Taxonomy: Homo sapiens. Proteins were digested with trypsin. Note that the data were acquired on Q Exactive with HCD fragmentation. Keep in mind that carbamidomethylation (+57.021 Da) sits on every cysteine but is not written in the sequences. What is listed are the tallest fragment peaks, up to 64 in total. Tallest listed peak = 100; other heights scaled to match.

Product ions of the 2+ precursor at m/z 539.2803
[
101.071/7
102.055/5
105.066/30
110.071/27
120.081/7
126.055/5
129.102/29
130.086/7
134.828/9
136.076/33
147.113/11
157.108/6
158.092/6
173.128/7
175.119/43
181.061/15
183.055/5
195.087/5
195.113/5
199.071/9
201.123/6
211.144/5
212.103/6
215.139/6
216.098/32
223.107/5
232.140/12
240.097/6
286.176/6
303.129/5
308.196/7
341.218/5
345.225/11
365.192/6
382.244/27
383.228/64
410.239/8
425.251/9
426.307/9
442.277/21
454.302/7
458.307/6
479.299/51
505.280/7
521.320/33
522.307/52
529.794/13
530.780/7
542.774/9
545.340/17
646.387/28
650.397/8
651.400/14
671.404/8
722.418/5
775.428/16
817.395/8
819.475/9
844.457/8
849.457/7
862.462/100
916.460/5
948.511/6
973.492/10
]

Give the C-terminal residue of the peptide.
Arginine (R).

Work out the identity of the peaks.
immonium Q (101.071); immonium E (102.055); y1-H2O (157.108); y1-NH3 (158.092); y1 (175.119); b2-NH3 (199.071); b2 (216.098); y2 (232.140); b3 (303.129); y3 (345.225); y4 (458.307); y5 (545.340); y6 (646.387); y7 (775.428); y8-H2O (844.457); y8 (862.462); y9-NH3 (973.492)

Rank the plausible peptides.
SQSETSLLGR
Chance of being right: 0.99
Competing matches: none close